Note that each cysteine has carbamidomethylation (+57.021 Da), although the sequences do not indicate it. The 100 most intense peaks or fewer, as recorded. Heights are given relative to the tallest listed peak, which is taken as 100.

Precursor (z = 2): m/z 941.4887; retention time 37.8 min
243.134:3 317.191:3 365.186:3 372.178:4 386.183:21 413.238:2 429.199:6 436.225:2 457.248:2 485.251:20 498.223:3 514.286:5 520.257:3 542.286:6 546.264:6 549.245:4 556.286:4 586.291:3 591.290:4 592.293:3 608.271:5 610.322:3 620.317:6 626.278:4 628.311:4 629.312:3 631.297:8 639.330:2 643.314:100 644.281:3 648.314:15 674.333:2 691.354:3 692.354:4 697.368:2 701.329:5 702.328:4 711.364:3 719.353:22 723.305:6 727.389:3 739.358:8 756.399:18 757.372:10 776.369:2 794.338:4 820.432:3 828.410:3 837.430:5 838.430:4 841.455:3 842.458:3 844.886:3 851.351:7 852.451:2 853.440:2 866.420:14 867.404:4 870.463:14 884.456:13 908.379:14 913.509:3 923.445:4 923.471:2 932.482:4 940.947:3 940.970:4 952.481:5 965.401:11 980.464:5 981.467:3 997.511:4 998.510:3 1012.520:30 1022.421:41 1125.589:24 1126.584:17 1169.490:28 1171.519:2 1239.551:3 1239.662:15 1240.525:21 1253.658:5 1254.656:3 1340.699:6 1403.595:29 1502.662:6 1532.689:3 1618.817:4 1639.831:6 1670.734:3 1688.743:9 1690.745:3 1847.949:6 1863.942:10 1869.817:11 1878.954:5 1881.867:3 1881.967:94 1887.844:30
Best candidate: LEEGLSQLAGQIPGGDAAR, high, 99%
Mods: none; Theoretical neutral mass: 1880.9592 Da; Precursor mass error: +1.9 ppm; Matched intensity: 46%; Backbone bonds with an ion: 12 of 18; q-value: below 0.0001; Taxon: Caulobacter vibrioides; Stretches of unproven order: L1-E2, A9-G10, G14-D16, A17-R19
Assignments: 317.191 y3, 546.264 y6, 643.314 y7, 756.399 y8, 884.456 y9, 1012.520 y11, 1125.589 y12, 1253.658 y13, 1340.699 y14, 727.389 y15++, 1639.831 y17, 820.432 y17++, 243.134 b2, 372.178 b3, 429.199 b4, 542.286 b5, 757.372 b7, 870.463 b8, 1239.662 b12, 626.278 y7-NH3, 739.358 b7-H2O, 852.451 b8-H2O, 853.440 b8-NH3, 923.471 b9-H2O, 1618.817 b17-H2O, 514.286 a5, 842.458 a8, 932.482 parent-H2O++, 1881.967 parent, 1126.584 y12 M+1, 1254.656 y13 M+1

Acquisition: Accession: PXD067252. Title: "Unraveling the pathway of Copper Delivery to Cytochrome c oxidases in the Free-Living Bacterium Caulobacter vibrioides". The sample is from Caulobacter vibrioides NA1000. Sample conditions: strain: NA1000; material: whole cells. Enzyme used for proteolysis: trypsin. The instrument was timsTOF Pro.